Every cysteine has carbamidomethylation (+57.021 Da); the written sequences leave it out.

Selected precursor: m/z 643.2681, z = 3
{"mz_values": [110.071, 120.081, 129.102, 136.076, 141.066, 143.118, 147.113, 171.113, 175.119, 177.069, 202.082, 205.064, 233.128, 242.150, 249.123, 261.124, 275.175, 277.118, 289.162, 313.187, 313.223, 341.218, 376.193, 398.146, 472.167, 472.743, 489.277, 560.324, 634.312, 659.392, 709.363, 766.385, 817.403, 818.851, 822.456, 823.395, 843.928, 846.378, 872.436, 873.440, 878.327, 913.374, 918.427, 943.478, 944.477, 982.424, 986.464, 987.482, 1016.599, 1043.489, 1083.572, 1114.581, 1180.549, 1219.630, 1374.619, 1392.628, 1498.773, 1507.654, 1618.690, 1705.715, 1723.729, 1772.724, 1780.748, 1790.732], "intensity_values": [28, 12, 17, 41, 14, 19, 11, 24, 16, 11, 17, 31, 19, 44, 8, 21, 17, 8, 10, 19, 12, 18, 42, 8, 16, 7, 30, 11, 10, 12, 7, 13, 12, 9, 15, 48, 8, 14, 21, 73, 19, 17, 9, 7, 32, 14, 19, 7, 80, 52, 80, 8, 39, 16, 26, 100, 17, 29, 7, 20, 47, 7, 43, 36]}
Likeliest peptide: M[+15.9949]GSEDPDHGYGGGYLSGGR
Chance of being right: 99%
Competing matches: n/a
Chemical formula: C79H114N24O31S; Share of listed intensity explained: 46%; Backbone bonds with an ion: 14 of 18; Order not fixed by the main ion series: P6-D7, Y10-G11, G13-Y14
Peak assignments: immonium H (110.071) | immonium Y (136.076) | b(2)-CH4SO (141.066) | y(1) (175.119) | a(2) (177.069) | int. SGG (202.082) | b(2) (205.064) | y(3) (289.162) | y(4) (376.193) | b(5)-CH4SO (472.167) | y(5) (489.277) | y(7) (709.363) | y(8) (766.385) | y(16) 2+ (818.851) | b(9)-CH4SO (878.327) | y(10) (986.464) | y(11) (1043.489) | y(12) (1180.549) | y(14)-H2O (1374.619) | y(14) (1392.628) | y(15) (1507.654) | y(16)-H2O (1618.690) | y(17)-H2O (1705.715) | y(17) (1723.729) | y(18) (1780.748)

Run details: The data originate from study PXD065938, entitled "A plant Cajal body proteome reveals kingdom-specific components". Species of origin: Nicotiana benthamiana. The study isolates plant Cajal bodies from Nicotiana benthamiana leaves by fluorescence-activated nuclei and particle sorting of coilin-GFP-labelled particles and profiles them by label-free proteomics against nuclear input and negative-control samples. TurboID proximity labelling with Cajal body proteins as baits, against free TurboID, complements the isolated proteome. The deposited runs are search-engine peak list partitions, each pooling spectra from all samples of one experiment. Experimental condition: material: leaf nuclear fractions and isolated Cajal bodies; extract: fluorescence-activated sorted nuclei and particles, crosslink reversed; method: label-free, Orbitrap Exploris 480, top20 HCD; pooled peak list. Digestion of the proteins employed trypsin. Processing: isotope clusters collapsed and converted to charge 1; other peaks left as measured.